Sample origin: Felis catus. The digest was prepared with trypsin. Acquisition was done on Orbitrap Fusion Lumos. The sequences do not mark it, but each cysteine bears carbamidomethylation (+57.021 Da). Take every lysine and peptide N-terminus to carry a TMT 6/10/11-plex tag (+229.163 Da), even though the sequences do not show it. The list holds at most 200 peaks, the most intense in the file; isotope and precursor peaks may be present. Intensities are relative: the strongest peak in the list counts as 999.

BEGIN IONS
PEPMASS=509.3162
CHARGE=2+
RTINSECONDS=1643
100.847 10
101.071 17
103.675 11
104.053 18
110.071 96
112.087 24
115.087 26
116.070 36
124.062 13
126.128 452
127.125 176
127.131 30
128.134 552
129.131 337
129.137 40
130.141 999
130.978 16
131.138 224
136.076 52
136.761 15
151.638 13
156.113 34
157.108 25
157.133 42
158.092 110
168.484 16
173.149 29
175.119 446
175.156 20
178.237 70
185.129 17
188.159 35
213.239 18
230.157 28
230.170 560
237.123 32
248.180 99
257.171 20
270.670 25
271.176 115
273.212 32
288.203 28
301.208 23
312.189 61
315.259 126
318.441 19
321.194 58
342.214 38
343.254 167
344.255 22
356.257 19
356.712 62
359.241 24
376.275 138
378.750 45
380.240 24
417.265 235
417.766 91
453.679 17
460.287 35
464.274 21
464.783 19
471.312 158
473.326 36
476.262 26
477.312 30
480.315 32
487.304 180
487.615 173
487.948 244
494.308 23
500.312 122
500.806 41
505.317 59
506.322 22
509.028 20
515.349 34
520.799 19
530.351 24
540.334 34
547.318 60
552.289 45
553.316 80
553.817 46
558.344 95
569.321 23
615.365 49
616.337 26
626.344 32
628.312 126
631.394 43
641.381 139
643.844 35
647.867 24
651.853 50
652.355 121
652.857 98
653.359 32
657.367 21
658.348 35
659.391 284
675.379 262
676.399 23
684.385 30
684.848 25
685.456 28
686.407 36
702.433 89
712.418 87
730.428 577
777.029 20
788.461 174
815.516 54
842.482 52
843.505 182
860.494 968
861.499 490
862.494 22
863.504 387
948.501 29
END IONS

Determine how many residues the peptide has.
7 residues in total.

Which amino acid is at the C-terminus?
That is arginine (R).

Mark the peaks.
mz,ion
175.119,y_1+ +R
288.203,y_2+ +L
359.241,y_3+ +A
460.287,y_4+ +T
547.318,y_5+ +S
675.379,y_6+ +Q
343.254,b_1+ +I
471.312,b_2+ +Q
558.344,b_3+ +S
659.391,b_4+ +T
730.428,b_5+ +A
843.505,b_6+ +L
157.108,y_1-H2O+
158.092,y_1-NH3+
271.176,y_2-NH3+
342.214,y_3-NH3+
657.367,y_6-H2O+
658.348,y_6-NH3+
540.334,b_3-H2O+
641.381,b_4-H2O+
712.418,b_5-H2O+
315.259,a_1+
530.351,a_3+
631.394,a_4+
702.433,a_5+
815.516,a_6+
500.312,parent-H2O++
500.806,parent-NH3++
101.071,imm. Q
112.087,imm. R-NH3
230.170,whole tag
126.128,tag reporter
127.125,tag reporter
127.131,tag reporter
128.134,tag reporter
129.131,tag reporter
129.137,tag reporter
130.141,tag reporter
131.138,tag reporter
344.255,b_1+ 13C

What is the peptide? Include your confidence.
IQSTALR, probability 99%

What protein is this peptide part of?
Acetyl-CoA carboxylase 1 (ACACA, A0ABI8ACI9), residues 878 to 884.

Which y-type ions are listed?
y1, y2, y3, y4, y5 and y6.